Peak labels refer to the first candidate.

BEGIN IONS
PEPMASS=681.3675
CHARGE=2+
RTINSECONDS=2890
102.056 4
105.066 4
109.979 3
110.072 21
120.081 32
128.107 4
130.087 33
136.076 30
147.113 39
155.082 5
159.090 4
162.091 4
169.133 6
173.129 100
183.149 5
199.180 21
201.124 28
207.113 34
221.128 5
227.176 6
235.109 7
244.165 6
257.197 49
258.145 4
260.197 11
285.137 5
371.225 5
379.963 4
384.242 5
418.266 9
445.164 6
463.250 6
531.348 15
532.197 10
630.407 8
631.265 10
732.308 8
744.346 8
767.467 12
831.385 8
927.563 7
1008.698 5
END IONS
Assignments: 147.113 [y1], 260.197 [y2], 418.266 [y4], 531.348 [y5], 630.407 [y6], 767.467 [y7], 384.242 [y7++], 201.124 [b2], 732.308 [b6], 831.385 [b7], 130.087 [y1-NH3], 173.129 [a2], 285.137 [internal FH], 445.164 [internal C[Carbamidomethyl]FH], 532.197 [internal SC[Carbamidomethyl]FH], 110.072 [H immonium], 120.081 [F immonium]
Call: SISC[Carbamidomethyl]FHVISALK (99%)
Modifications: carbamidomethylation on C4
Monoisotopic mass: 1360.7173 Da
Share of listed intensity explained: 58%
Backbone bonds with an ion: 7 of 11
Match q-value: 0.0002
Order not shown by the fragments: S1-I2, S3-F5, S9-A10

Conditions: Recorded for this sample: organism: Treponema pedis; material: cell pellet. Digestion of the proteins employed trypsin. Instrument = Q Exactive.